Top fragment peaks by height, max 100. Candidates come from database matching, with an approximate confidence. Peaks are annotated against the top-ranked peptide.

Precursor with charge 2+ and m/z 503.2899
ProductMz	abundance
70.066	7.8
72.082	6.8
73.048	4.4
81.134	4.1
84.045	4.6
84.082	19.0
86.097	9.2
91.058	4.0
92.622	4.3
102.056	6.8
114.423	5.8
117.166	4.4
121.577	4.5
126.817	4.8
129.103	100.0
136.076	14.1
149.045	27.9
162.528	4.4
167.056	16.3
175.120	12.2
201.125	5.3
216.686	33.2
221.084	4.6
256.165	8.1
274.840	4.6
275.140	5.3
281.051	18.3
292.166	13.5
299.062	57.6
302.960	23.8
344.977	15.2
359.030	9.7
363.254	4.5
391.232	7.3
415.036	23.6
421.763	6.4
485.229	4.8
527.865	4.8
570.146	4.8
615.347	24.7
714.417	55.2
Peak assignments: 175.120 [y1], 615.347 [y5], 714.417 [y6], 421.763 [y7^2], 292.166 [b2], 391.232 [b3], 275.140 [b2-17], 70.066 [Imm-P], 72.082 [Imm-V], 84.045 [Imm-E-18], 84.082 [Imm-K-17], 86.097 [Imm-L/I], 102.056 [Imm-E], 136.076 [Imm-Y]
Matches:
  YKVLPTER: 0.98
Calculated mass: 1004.5655 Da
Mass error: -0.2 ppm
From protein: PHD finger protein 10 (PHF10, Q8WUB8)
Organism: Homo sapiens

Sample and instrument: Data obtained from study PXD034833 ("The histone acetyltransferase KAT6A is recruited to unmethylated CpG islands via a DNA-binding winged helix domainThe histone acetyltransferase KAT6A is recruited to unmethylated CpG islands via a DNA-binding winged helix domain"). Origin (species): Homo sapiens. Recorded for this sample: strain: HEK293; material: cells; extract: FLAG immunoprecipitation. The digestion used trypsin. These are HCD spectra acquired on Q Exactive HF.